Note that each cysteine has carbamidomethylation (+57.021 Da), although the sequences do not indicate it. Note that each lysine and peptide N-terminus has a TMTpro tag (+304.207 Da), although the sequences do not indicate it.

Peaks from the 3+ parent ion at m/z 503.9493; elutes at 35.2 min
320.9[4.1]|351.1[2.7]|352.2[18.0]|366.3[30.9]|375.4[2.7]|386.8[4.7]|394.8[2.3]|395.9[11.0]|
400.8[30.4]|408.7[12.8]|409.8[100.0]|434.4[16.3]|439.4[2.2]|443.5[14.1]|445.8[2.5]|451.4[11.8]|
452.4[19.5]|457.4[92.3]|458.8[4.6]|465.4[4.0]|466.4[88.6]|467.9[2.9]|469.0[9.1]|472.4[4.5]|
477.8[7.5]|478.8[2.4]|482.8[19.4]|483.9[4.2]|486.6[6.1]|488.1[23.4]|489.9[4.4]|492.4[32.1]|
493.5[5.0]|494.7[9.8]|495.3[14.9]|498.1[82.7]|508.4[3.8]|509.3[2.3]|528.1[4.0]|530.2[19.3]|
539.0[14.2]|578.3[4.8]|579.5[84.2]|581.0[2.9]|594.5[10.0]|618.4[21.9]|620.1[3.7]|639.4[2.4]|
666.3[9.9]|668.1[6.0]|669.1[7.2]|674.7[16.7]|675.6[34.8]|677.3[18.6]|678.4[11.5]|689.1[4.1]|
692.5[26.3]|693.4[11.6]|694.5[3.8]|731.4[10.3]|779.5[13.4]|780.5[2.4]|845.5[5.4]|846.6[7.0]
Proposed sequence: ECHSLAGK - 99%
Modifications: only the fixed ones
Calculated mass: 1508.8266 Da
Protein: Putative nucleotidyltransferase MAB21L1 (Mab21l1, O70299)
Position in protein: 214-221
Precursor neutral mass: 1508.826 Da
Fragment ions: 409.8 [b_4++], 457.4 [b_5-H2O++], 466.4 [b_5++], 579.5 [y_3], 498.1 [precursor-H2O+++], 366.3 [b_3++], 400.8 [b_4-H2O++], 692.5 [y_4], 530.2 [b_7++], 434.4 [b_1 or y_1-NH3], 539.0 [y_7++], 779.5 [y_5], 451.4 [y_1], 693.4 [y_4 iso1], 731.4 [b_3], 594.5 [b_2], 458.8 [y_6++], 508.4 [y_2], 780.5 [y_5 iso1]

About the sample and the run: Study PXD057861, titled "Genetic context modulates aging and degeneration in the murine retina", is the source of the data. Organism of origin: Mus musculus. Sample details: material: retina; mixed conditions: nine mouse strains at 4, 12 and 18 months, both sexes, plus pooled carrier channel. enzyme=trypsin. Fragmentation by CID; spectra measured on Orbitrap Eclipse. Fragments were measured at unit resolution, so match them within 0.5 m/z.